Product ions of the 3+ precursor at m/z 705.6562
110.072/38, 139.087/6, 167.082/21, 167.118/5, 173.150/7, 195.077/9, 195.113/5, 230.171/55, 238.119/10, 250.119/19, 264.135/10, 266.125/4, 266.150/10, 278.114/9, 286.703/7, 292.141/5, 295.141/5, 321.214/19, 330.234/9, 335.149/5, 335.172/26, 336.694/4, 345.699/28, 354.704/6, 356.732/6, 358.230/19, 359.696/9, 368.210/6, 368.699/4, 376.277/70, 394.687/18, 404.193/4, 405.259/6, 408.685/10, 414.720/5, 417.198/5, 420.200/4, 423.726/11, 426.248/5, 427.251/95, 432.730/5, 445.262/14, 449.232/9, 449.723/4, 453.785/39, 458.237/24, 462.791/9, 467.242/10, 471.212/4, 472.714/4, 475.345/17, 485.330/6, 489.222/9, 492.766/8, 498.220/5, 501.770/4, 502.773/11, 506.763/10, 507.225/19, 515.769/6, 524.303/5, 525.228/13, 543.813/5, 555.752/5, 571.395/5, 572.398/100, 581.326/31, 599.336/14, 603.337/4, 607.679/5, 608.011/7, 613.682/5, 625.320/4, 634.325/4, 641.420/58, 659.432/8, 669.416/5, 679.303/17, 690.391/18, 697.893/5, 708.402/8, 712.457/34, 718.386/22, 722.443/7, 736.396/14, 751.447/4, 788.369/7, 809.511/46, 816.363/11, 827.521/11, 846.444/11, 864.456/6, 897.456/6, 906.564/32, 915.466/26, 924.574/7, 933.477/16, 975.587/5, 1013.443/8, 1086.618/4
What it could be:
#1 (+229.16)-QS(+79.97)PGHQS(+79.97)PPAS(+79.97)PVK(+229.16) - very strong
PTMs: a TMT 6/10/11-plex tag on the N-terminus, phosphorylation on S2, phosphorylation on S7, phosphorylation on S11 and a TMT 6/10/11-plex tag on K14; Calculated mass: 2113.9406 Da; Explained intensity: 60%; Backbone bonds with an ion: 9 of 13; From protein: Zinc finger protein 687 (Znf687, Q9D2D7); Organism: Mus musculus; Residues whose order the peaks leave open: P3-G4, P8-S11
Annotation: 110.072 (imm(H)); 167.118 (int. PP-CO); 195.113 (int. PP); 230.171 (cleaved tag); 266.125 (int. HQ); 266.150 (int. PPA); 286.703 (y3++); 292.141 (int. PGH); 321.214 (y4-H3PO4++); 330.234 (a1); 356.732 (y5-H3PO4++); 358.230 (b1); 359.696 (b5-H3PO4++); 376.277 (y1); 405.259 (y6-H3PO4++); 408.685 (b5++); 420.200 (int. PGHQ); 423.726 (b6-H3PO4++); 427.251 (b2-H3PO4); 453.785 (y7-H3PO4++); 472.714 (b6++); 475.345 (y2); 502.773 (y7++); 524.303 (b3-H3PO4); 525.228 (b2); 555.752 (b8-H3PO4++); 572.398 (y3); 581.326 (b4-H3PO4); 641.420 (y4-H3PO4); 679.303 (b4); 712.457 (y5-H3PO4); 718.386 (b5-H3PO4); 788.369 (a5); 809.511 (y6-H3PO4); 816.363 (b5); 846.444 (b6-H3PO4); 906.564 (y7-H3PO4); 1013.443 (b7-H3PO4)

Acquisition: The sample was prepared from Mus musculus.